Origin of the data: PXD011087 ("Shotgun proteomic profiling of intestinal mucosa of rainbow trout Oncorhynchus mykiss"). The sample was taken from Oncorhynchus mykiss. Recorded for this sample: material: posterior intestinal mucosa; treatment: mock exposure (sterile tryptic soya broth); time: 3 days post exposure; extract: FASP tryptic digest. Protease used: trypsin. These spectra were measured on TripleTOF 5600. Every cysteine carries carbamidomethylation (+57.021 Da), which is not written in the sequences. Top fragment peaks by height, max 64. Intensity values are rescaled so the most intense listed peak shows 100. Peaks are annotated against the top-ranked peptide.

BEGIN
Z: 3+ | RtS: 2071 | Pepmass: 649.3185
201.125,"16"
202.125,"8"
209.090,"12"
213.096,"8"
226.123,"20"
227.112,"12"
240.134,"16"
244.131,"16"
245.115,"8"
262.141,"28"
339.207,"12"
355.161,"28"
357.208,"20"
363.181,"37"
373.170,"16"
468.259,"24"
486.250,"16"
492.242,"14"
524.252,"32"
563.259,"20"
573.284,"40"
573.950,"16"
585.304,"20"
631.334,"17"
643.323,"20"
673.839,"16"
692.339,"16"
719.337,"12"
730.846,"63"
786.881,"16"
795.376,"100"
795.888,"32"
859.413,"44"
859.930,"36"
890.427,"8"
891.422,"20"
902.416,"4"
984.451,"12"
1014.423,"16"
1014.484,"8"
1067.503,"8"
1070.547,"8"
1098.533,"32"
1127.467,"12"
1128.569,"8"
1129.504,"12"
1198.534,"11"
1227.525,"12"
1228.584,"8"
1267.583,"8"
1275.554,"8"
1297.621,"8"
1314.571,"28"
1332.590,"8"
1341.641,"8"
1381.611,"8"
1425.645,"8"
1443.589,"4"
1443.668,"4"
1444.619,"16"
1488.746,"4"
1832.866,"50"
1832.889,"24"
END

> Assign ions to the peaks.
[(262.141, "y2"), (363.181, "y3"), (563.259, "y5"), (891.422, "y8"), (524.252, "y9²⁺"), (673.839, "y12²⁺"), (730.846, "y13²⁺"), (795.376, "y14²⁺"), (859.413, "y15²⁺"), (1832.866, "y16"), (357.208, "b3"), (486.250, "b4"), (692.339, "b12²⁺"), (244.131, "y2-H2O"), (245.115, "y2-NH3"), (1443.668, "y13-NH3"), (339.207, "b3-H2O"), (719.337, "b13-NH3²⁺"), (201.125, "a2"), (643.323, "prec-H2O³⁺"), (373.170, "DKE internal")]

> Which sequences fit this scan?
LDKENAIDRAEQAETDK
How sure: secure, 99%
Competing matches: none close

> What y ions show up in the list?
y2, y3, y5, y8, y9, y12, y13, y14, y15 and y16.

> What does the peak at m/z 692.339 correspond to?
m/z 692.339 is identified as b12²⁺, representing the first 12 residues (LDKENAIDRAEQ), charge 2+.

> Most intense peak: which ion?
m/z 795.376 represents y14²⁺, namely the last 14 residues (ENAIDRAEQAETDK), charge 2+.

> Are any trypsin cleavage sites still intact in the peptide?
Missed cleavage count: 2; located after K3 and R9.